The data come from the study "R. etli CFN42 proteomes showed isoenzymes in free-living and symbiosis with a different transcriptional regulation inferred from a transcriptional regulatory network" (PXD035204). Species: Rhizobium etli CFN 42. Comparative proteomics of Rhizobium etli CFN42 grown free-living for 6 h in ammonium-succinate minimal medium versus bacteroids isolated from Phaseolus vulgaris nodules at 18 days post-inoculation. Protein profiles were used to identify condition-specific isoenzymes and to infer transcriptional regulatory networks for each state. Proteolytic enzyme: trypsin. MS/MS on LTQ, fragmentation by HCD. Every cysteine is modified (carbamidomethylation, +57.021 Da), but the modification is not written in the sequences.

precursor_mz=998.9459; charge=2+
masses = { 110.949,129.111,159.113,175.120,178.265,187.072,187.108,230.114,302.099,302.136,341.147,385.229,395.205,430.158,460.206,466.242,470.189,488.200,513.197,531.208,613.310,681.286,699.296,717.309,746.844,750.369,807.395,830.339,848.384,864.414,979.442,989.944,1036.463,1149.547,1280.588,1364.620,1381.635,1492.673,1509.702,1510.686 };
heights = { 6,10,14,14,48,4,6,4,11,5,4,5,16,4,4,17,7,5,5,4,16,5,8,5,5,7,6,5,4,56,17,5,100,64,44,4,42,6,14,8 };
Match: SVDGEQTMLGDGGHFAGYR (very strong, 99%)
Modified residues: none | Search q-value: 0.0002 | From protein: Malate synthase G (glcB, Q2KE51) | Position in protein: 202-220 | Protein's organism: Rhizobium etli | Residues the ladder does not order: S1-V2, G4-E5, G17-Y18
Ions assigned: 159.113 -> a2 | 175.120 -> y1 | 187.072 -> int. GE | 187.108 -> b2 | 230.114 -> int. QT | 302.099 -> int. DGE | 302.136 -> b3 | 341.147 -> b4-H2O | 395.205 -> y3 | 430.158 -> int. DGEQ | 460.206 -> a5 | 466.242 -> y4 | 470.189 -> b5-H2O | 488.200 -> b5 | 613.310 -> y5 | 699.296 -> b7-H2O | 717.309 -> b7 | 746.844 -> y14-NH3++ | 750.369 -> y6 | 807.395 -> y7 | 830.339 -> b8-H2O | 848.384 -> y16++ | 864.414 -> y8 | 979.442 -> y9 | 989.944 -> prec-H2O++ | 1036.463 -> y10 | 1149.547 -> y11 | 1280.588 -> y12 | 1364.620 -> y13-NH3 | 1381.635 -> y13 | 1492.673 -> y14-NH3 | 1509.702 -> y14